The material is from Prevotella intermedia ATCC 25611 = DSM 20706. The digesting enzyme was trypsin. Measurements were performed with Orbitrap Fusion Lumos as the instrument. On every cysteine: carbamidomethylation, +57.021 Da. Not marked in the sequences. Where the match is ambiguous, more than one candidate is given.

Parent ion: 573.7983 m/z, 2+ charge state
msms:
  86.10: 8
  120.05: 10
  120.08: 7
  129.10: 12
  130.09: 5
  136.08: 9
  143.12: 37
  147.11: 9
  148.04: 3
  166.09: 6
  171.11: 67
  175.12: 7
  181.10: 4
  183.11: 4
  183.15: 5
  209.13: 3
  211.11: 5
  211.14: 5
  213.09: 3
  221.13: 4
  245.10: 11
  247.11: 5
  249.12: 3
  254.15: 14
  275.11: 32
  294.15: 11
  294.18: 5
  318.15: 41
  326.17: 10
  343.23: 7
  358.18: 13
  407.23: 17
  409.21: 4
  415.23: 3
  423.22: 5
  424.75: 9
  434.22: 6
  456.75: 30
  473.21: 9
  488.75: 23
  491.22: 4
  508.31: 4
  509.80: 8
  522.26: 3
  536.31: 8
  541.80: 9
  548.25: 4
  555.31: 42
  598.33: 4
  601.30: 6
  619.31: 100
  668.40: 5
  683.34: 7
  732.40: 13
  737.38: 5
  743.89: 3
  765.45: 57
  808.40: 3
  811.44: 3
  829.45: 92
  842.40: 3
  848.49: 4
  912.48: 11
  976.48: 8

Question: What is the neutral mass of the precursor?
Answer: The calculation (m/z − 1.00728) × 2 returns 1145.582 Da.

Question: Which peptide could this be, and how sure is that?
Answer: AVM(ox)PLPDLM(ox)K (0.99)

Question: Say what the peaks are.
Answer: 147.11 is y1; 294.15 is y2; 407.23 is y3; 522.26 is y4; 619.31 is y5; 732.40 is y6; 829.45 is y7; 415.23 is y7++; 976.48 is y8; 488.75 is y8++; 171.11 is b2; 318.15 is b3; 129.10 is y1-H2O; 130.09 is y1-NH3; 343.23 is y3-CH4SO; 555.31 is y5-CH4SO; 601.30 is y5-H2O; 668.40 is y6-CH4SO; 765.45 is y7-CH4SO; 811.44 is y7-H2O; 912.48 is y8-CH4SO; 456.75 is y8-CH4SO++; 254.15 is b3-CH4SO; 143.12 is a2; 541.80 is precursor-CH4SO++; 183.15 is int. PL-CO; 211.14 is int. PL; 213.09 is int. PD; 245.10 is int. M(ox)P; 247.11 is int. VM(ox); 326.17 is int. LPD; 358.18 is int. M(ox)PL; 423.22 is int. PLPD; 473.21 is int. PDLM(ox); 536.31 is int. PLPDL; 683.34 is int. PLPDLM(ox); 86.10 is L/I immonium
Another precursor seems to contribute: FREDLFYR [z=2] - 175.12 is y1; 548.25 is b4; 598.33 is y4; 808.40 is b6; 842.40 is y6